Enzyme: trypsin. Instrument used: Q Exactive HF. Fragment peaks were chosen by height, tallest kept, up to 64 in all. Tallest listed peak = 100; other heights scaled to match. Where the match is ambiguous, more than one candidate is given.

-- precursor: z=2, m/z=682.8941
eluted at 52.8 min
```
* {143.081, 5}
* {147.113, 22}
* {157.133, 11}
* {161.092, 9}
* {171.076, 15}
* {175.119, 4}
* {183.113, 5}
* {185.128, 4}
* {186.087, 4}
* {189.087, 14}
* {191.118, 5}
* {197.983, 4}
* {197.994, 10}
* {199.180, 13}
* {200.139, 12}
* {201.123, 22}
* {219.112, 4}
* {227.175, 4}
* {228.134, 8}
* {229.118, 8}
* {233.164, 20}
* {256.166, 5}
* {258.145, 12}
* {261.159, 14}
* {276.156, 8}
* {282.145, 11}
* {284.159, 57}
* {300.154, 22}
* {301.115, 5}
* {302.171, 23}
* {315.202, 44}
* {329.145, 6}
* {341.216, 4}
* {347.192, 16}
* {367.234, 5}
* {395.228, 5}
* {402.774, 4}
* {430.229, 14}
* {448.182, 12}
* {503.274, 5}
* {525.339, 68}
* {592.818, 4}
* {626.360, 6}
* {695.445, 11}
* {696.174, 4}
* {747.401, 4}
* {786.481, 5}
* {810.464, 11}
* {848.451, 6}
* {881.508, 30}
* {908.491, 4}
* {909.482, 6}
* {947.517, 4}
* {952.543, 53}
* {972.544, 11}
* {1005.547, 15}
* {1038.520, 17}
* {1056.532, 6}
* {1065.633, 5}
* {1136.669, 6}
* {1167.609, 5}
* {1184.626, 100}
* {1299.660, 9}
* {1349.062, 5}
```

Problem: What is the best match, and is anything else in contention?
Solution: EVAIAADAVPLPAK
Est. probability: 99%

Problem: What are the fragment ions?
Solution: y(1) at 147.113; y(2)-H2O at 200.139; a(2) at 201.123; b(2) at 229.118; internal AIA at 256.166; b(3)-H2O at 282.145; b(3) at 300.154; y(3) at 315.202; internal AADA at 329.145; b(4)-H2O at 395.228; y(5) at 525.339; y(7) at 695.445; y(8) at 810.464; y(9) at 881.508; y(10) at 952.543; y(11) at 1065.633; y(12) at 1136.669
Further peaks fit a co-eluting peptide: STIIFANDPDADRLAVAEK/3 at m/z 682.69, with b(2) at 189.087; y(2) at 276.156; b(3) at 302.171; y(3) at 347.192; b(7) at 747.401; y(7) at 786.481; y(9) at 972.544; y(11) at 1184.626; y(12) at 1299.660